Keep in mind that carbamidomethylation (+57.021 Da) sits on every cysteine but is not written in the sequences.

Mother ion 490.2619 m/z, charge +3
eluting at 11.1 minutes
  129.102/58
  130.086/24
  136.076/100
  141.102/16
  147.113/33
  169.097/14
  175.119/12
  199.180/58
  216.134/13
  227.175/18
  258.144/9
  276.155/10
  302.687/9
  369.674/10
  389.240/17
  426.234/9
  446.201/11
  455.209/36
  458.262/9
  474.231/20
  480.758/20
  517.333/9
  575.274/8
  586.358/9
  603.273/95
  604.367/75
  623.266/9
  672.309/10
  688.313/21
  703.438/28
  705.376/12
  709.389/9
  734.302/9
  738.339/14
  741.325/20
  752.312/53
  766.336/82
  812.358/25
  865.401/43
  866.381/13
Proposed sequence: SRTEEYVSKLEK [99%]
Bonds covered: 8 of 11
Stretches of unproven order: S1-E4
Peaks accounted for: 147.11 [y1]; 276.16 [y2]; 389.24 [y3]; 517.33 [y4]; 604.37 [y5]; 302.69 [y5++]; 703.44 [y6]; 474.23 [b4]; 603.27 [b5]; 766.34 [b6]; 865.40 [b7]; 129.10 [y1-H2O]; 130.09 [y1-NH3]; 258.14 [y2-H2O]; 586.36 [y5-H2O]; 575.27 [a5]; 738.34 [a6]; 216.13 [internal SK]; 458.26 [internal SKLE]; 136.08 [imm. Y]

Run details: Cleaved with trypsin. These are HCD spectra.